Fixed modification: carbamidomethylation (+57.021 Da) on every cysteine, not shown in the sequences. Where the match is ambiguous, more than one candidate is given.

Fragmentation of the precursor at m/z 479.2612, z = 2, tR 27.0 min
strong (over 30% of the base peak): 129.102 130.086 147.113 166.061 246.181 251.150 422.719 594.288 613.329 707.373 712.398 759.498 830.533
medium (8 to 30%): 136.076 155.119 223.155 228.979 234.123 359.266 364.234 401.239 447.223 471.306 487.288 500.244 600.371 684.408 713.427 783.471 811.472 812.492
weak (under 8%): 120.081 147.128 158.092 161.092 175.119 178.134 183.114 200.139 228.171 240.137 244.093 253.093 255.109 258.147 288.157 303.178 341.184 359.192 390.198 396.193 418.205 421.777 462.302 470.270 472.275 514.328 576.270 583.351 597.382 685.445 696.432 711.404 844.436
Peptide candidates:
#1 IHLFGNEK, high, 99%
Mods: none; Elemental formula: C44H68N12O12; Measured neutral mass: 956.508 Da
Fragment matches:
immonium F	120.081
y(1)-18	129.102
y(1)-17	130.086
y(1)	147.113
a(2)	223.155
b(2)	251.150
y(2)-18	258.147
b(3)	364.234
y(3)	390.198
y(7)(2+)	422.719
y(4)	447.223
y(5)	594.288
y(6)	707.373
y(7)	844.436
Likely interfering peptide: KASSIILVK (2+), giving b(2) 200.139, y(2) 246.181, y(3) 359.266, b(5) 487.288, b(6) 600.371, y(7) 759.498, y(8) 830.533

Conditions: Sample conditions: organism: Metallosphaera javensis; material: whole cells; treatment: none (host monoculture). Proteins were digested with trypsin. Mass spectrometer: Orbitrap Exploris 480. Fragmentation method: HCD.